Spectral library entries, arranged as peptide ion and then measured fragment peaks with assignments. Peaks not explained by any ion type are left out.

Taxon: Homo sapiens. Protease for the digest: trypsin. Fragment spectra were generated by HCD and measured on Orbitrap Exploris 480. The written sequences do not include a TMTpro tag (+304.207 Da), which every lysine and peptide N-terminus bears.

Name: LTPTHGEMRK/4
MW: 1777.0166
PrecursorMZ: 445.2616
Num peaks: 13
110.071 999 imm. H
305.215 613 cleaved tag
369.735 73 y3^2
390.304 199 a1
418.299 731 b1
451.320 267 y1
462.766 163 y5^2
491.351 73 a2
501.336 133 b2-H2O
519.346 444 b2
531.296 154 y6^2
581.820 76 y7^2
630.346 88 y8^2
Conf.: 0.99

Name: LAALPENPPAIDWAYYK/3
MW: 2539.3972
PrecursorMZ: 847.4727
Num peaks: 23
136.076 191 imm. Y
159.092 210 imm. W
169.097 121 internal-PA
227.103 100 internal-PE
266.150 202 internal-PPA
305.214 226 cleaved tag
341.145 322 internal-PEN
379.234 62 internal-PPAI
390.304 89 a1
397.209 102 internal-PAID
418.298 226 b1
451.320 510 y1
489.335 187 b2
494.261 187 internal-PPAID
560.372 705 b3
614.382 254 y2
645.460 116 a4
673.457 999 b4
764.412 62 y10^2
777.446 209 y3
899.549 104 b6
1013.598 208 b7
1034.563 70 y5
Conf.: 0.99

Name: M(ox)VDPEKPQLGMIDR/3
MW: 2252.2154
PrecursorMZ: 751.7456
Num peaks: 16
158.093 90 y1-NH3
175.119 985 y1
305.215 381 cleaved tag
452.250 110 b1
487.320 95 b2-CH4SO
591.292 187 y5
602.347 999 b3-CH4SO
659.405 187 internal-PEK
666.345 232 b3
681.398 116 y9^2
704.376 123 y6
730.412 132 precursor-CH4SO^3
794.446 816 y11^2
912.461 82 y8-NH3
929.487 807 y8
1587.886 218 y11
Conf.: 0.99